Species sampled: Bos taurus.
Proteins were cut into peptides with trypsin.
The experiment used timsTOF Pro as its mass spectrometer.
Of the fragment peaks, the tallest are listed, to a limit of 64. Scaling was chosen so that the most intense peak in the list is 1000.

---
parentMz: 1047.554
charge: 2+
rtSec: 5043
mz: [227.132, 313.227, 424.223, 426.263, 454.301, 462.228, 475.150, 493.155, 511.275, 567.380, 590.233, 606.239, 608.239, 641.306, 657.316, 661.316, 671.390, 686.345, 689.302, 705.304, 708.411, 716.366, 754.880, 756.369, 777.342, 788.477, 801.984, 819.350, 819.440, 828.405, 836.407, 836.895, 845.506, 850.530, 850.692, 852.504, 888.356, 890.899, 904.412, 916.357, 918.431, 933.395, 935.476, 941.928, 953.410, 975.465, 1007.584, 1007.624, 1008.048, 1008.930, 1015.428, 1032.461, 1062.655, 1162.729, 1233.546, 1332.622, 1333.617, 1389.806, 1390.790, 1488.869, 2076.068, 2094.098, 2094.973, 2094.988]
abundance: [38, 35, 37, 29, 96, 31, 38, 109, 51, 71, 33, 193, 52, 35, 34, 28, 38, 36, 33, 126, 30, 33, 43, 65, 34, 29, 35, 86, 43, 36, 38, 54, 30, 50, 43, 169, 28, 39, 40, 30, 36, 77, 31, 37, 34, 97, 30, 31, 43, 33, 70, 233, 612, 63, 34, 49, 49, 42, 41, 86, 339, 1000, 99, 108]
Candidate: M(ox)EDTLVNNVPLPSTLPLPK
Reliability: confident
Chemical formula: C93H156N22O30S
Explained intensity: 57%
From protein: Proline rich coiled-coil 2C (PRRC2C, G3X6B2)
Position in protein: 2186-2204
Neutral mass: 2093.093 Da
Fragment annotation: y4 = 454.301; y5 +L = 567.380; y8 +PST = 852.504; y10 +PL = 1062.655; y13 +NNV = 1389.806; y14 +V = 1488.869; b4 = 493.155; b5 +L = 606.239; b6 +V = 705.304; b7 +N = 819.350; b8 +N = 933.395; b9 +V = 1032.461; b4-18 = 475.150; b6-64 = 641.306; b8-17 = 916.357; b9-17 = 1015.428; prec = 2094.098